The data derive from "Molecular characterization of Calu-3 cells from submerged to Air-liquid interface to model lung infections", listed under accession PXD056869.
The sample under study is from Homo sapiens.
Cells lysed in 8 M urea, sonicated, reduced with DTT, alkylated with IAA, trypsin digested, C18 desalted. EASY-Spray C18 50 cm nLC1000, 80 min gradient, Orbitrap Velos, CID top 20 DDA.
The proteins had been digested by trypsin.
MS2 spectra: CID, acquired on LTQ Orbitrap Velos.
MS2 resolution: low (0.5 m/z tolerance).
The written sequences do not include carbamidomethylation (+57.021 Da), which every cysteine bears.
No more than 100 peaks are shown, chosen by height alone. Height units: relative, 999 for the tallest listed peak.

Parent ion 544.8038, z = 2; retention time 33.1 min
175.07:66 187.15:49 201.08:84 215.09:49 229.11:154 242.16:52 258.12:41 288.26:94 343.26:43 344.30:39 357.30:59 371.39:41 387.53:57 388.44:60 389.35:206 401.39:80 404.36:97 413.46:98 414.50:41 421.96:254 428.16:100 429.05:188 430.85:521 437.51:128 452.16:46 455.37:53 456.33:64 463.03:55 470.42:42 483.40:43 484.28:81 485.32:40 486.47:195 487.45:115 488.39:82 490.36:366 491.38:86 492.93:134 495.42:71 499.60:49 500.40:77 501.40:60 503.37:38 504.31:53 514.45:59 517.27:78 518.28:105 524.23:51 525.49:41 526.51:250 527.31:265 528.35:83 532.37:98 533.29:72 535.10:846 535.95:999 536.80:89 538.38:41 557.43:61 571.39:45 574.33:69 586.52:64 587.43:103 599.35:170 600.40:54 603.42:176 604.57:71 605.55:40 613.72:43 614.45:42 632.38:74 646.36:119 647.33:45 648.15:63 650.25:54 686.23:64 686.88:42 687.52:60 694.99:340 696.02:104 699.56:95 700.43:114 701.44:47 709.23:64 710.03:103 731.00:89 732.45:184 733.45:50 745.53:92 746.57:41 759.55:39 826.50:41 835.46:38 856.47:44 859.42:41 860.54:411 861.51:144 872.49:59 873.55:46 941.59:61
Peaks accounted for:
535.95	p-H2O++
430.85	y7++
860.54	y7
490.36	y4
389.35	y3
732.45	y6
603.42	y5
599.35	b5
229.11	b2
861.51	y7 isotope
700.43	b6
288.26	y2
491.38	y4 isotope
201.08	a2
604.57	y5 isotope
175.07	y1
357.30	b3
600.40	b5 isotope
733.45	y6 isotope
701.44	b6 isotope
571.39	a5
Proposed peptide: VEQELTTLR
Confidence: 99%
Modified residues: none | Explained intensity: 37% | Backbone bonds with an ion: 7 of 8 | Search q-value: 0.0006 | Measured neutral mass: 1087.593 Da | Order not shown by the fragments: V1-E2